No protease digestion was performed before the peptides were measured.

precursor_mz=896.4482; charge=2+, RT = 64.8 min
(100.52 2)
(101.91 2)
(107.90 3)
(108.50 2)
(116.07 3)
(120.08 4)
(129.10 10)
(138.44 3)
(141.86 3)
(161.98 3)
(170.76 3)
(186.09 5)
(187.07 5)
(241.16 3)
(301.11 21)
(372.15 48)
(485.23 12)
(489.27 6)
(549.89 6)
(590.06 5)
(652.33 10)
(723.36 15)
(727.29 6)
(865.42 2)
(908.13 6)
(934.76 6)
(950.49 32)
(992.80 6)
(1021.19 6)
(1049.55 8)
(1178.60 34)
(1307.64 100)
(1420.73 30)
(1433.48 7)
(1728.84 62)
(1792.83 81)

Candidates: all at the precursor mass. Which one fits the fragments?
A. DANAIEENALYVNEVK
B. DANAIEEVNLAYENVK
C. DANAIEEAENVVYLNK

It's B: DANAIEEVNLAYENVK. Totals of matched b and y ions: 9 for A, 12 for B and 8 for C.

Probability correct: 90%
Fragment ions:
489.27: y4+
652.33: y5+ +Y
723.36: y6+ +A
950.49: y8+ +NL
1049.55: y9+ +V
1178.60: y10+ +E
1307.64: y11+ +E
1420.73: y12+ +I
187.07: b2+ +DA
301.11: b3+ +N
372.15: b4+ +A
485.23: b5+ +I
129.10: y1-H2O+
186.09: internal AN